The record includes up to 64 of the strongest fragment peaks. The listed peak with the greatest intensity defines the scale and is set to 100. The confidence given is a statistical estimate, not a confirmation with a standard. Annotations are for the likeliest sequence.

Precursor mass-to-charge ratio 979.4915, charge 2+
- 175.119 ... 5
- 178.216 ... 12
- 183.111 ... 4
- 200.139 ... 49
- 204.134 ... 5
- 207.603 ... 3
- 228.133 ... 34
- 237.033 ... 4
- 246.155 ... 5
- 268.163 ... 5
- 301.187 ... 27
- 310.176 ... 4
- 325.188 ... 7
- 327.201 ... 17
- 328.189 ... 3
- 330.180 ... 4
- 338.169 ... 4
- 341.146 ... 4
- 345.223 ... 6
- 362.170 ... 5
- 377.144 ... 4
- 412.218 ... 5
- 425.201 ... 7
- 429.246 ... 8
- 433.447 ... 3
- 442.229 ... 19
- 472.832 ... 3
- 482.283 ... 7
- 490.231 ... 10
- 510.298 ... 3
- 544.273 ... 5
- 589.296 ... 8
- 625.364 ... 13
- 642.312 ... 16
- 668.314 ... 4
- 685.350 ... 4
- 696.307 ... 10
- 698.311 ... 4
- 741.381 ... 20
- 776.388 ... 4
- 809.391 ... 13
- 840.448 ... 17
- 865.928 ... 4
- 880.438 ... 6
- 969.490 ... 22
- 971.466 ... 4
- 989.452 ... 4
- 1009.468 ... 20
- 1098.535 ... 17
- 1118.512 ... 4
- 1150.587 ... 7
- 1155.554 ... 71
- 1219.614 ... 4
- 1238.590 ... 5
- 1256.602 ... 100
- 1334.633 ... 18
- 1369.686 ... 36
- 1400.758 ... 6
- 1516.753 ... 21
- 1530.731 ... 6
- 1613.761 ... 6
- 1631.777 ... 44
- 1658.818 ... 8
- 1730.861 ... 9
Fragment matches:
y1: 175.12
y2: 246.16
y3: 345.22
y4: 482.28
y5: 642.31
y6: 741.38
y7: 840.45
y8: 969.49
y9: 1098.54
y10: 1155.55
y11: 1256.60
y12: 1369.69
y12++: 685.35
y13: 1516.75
y14: 1631.78
y15: 1730.86
y15++: 865.93
b2: 228.13
b3: 327.20
b4: 442.23
b5: 589.30
b14: 1613.76
y11-H2O: 1238.59
b3-NH3: 310.18
b4-NH3: 425.20
a2: 200.14
int. VDF: 362.17
Best candidate: NLVDFLTGEEVVC[+57.0215]HVAR (99%)
PTMs: carbamidomethylation on C13; Formula: C85H136N24O27S; Error: -2.2 ppm; Matched intensity: 68%; Bonds covered: 15 of 16; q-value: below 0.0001; Protein: Large ribosomal subunit protein mL44 (MRPL44, Q9H9J2); Species: Homo sapiens; Precursor neutral mass: 1956.968 Da

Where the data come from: The analysed material came from Homo sapiens. The sample: material: retinal pigment epithelium, organelle-enriched fraction; clinical group: early AMD (Minnesota Grading System stage 2). The digesting enzyme was trypsin. Instrument: Orbitrap Fusion Lumos.